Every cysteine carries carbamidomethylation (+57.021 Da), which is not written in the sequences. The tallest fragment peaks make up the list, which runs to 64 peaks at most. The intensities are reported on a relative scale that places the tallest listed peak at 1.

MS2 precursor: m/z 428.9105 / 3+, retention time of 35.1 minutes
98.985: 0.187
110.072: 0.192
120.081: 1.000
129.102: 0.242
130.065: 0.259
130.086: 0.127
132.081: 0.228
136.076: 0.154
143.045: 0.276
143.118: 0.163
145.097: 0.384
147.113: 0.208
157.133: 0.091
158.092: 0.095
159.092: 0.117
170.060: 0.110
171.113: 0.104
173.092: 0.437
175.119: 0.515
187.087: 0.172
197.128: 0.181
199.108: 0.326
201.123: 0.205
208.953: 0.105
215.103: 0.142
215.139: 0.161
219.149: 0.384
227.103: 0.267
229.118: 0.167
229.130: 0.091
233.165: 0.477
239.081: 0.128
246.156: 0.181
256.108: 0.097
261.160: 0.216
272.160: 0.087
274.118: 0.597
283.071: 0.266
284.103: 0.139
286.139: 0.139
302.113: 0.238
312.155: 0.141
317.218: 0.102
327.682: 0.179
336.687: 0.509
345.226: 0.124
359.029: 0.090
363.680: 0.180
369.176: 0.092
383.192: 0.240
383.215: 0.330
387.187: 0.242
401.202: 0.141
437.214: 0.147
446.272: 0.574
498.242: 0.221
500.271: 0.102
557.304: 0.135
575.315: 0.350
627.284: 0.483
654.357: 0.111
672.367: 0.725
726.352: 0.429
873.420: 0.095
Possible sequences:
- TAVDLLPETVAR: 99%
Modifications: none
Formula: C56H97N15O19
Calculated monoisotopic mass: 1283.7085 Da
Precursor mass error: +0.9 ppm
Intensity explained: 34%
Cleavages seen: 10 of 11
Protein: 4-hydroxy-tetrahydrodipicolinate synthase (dapA, B6EJT2)
Protein positions: 139-150
Organism: Aliivibrio salmonicida
Order taken from the database: T1-A2
Ions assigned:
98.985: 0.187 ?
110.072: 0.192 ?
120.081: 1.000 ?
129.102: 0.242 ?
130.065: 0.259 ?
130.086: 0.127 ?
132.081: 0.228 ?
136.076: 0.154 ?
143.045: 0.276 ?
143.118: 0.163 ?
145.097: 0.384 a2
147.113: 0.208 ?
157.133: 0.091 ?
158.092: 0.095 y1-NH3
159.092: 0.117 ?
170.060: 0.110 ?
171.113: 0.104 ?
173.092: 0.437 b2
175.119: 0.515 y1
187.087: 0.172 ?
197.128: 0.181 ?
199.108: 0.326 ?
201.123: 0.205 ?
208.953: 0.105 ?
215.103: 0.142 ?
215.139: 0.161 ?
219.149: 0.384 ?
227.103: 0.267 ?
229.118: 0.167 ?
229.130: 0.091 y2-NH3
233.165: 0.477 ?
239.081: 0.128 ?
246.156: 0.181 y2
256.108: 0.097 ?
261.160: 0.216 ?
272.160: 0.087 b3
274.118: 0.597 ?
283.071: 0.266 ?
284.103: 0.139 ?
286.139: 0.139 int(AVD)
302.113: 0.238 ?
312.155: 0.141 ?
317.218: 0.102 ?
327.682: 0.179 y6-H2O^2
336.687: 0.509 y6^2
345.226: 0.124 y3
359.029: 0.090 ?
363.680: 0.180 ?
369.176: 0.092 b4-H2O
383.192: 0.240 ?
383.215: 0.330 ?
387.187: 0.242 b4
401.202: 0.141 int(ETVA)
437.214: 0.147 ?
446.272: 0.574 y4
498.242: 0.221 ?
500.271: 0.102 b5
557.304: 0.135 y5-H2O
575.315: 0.350 y5
627.284: 0.483 ?
654.357: 0.111 y6-H2O
672.367: 0.725 y6
726.352: 0.429 ?
873.420: 0.095 ?
Further peaks fit a co-eluting peptide: DWLFVEDHAR [z=3] - b2 302.113, y3 383.215, y4 498.242, y5 627.284, y6 726.352, y7 873.420

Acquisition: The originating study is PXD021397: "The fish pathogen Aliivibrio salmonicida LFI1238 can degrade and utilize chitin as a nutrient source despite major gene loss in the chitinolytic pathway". The origin of the sample is Aliivibrio salmonicida LFI1238. Digest: trypsin. Instrument = Q Exactive; fragmentation = HCD.